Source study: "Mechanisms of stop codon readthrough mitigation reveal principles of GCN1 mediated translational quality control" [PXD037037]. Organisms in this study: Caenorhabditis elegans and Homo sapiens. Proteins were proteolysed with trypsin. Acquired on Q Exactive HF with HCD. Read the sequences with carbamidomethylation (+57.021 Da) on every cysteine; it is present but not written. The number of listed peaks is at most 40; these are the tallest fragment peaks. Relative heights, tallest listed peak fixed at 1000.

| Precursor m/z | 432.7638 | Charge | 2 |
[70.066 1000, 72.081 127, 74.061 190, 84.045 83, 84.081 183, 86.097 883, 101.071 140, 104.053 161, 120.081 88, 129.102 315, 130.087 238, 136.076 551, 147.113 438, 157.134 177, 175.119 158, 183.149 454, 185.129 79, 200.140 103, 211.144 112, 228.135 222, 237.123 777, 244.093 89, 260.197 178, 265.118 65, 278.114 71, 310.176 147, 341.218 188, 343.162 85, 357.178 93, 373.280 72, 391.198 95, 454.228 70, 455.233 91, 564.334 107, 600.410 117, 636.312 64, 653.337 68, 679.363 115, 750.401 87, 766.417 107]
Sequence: TYNLILK
Confidence: high, 90%
Next best: TYNLIIK - very low, 5%
The I/L forms fit the peaks equally well.
Formula: C41H69N9O11; Calculated mass: 863.5117 Da; Intensity explained: 56%; Cleavages seen: 4 of 6; Observed mass: 863.513 Da; Stretches of unproven order: T1-Y2, N3-L4
Peak annotations under the best match:
| m/z | ion |
|---|---|
| 74.061 | a1 |
| 84.081 | K-NH3 immonium |
| 86.097 | L/I immonium |
| 129.102 | y1-H2O |
| 130.087 | y1-NH3 |
| 136.076 | Y immonium |
| 147.113 | y1 |
| 200.140 | int(NL-CO) |
| 228.135 | int(NL) |
| 237.123 | a2 |
| 260.197 | y2 |
| 265.118 | b2 |
| 278.114 | int(YN) |
| 341.218 | int(NLI) |
| 373.280 | y3 |
| 391.198 | int(YNL) |
| 600.410 | y5 |